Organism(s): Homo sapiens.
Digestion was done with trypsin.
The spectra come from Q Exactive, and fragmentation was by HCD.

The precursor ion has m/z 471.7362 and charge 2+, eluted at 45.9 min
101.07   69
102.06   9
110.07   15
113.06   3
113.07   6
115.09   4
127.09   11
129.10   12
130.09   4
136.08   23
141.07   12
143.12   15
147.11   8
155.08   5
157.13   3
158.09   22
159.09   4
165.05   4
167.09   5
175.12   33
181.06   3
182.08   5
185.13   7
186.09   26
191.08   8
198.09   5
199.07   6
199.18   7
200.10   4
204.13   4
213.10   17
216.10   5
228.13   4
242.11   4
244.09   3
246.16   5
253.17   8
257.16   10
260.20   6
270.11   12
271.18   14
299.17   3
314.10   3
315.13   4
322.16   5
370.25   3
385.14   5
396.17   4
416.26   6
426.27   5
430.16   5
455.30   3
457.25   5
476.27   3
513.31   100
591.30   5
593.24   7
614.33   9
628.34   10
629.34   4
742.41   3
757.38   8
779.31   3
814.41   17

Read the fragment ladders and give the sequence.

Given a precursor m/z of 471.7362 and a charge of 2+, the neutral mass equals 941.458 Da.

y series, C-terminal end first, starting from the mass of water plus a proton (19.018):
y1 175.12: +156.10 = R
y3 416.26: +241.14 = perhaps L/I + Q (order unknown)
y4 513.31: +97.05 = P
y5 628.34: +115.03 = D
y6 757.38: +129.04 = E
Step from the last y ion to MH+: 185.09 = Q with the terminal +57.02

b-ion ladder, read starting at the N-terminus, from a single proton (1.007):
b1 186.09: +185.08 = Q with the terminal +57.02
b2 315.13: +129.04 = E
b3 430.16: +115.03 = D

These steps get as far as [Carbamidomethyl]-QEDP<241.14>R, leaving the gaps open.

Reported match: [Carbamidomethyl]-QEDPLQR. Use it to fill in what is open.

- LQ: calculated 241.143, observed 241.14
The peptide's calculated mass is 941.457 Da.

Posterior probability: 90%
Fragment annotation: 101.07 Imm-Q; 102.06 Imm-E; 158.09 a1; 175.12 y1; 186.09 b1; 257.16 y4++; 315.13 b2; 416.26 y3; 430.16 b3; 513.31 y4; 628.34 y5; 757.38 y6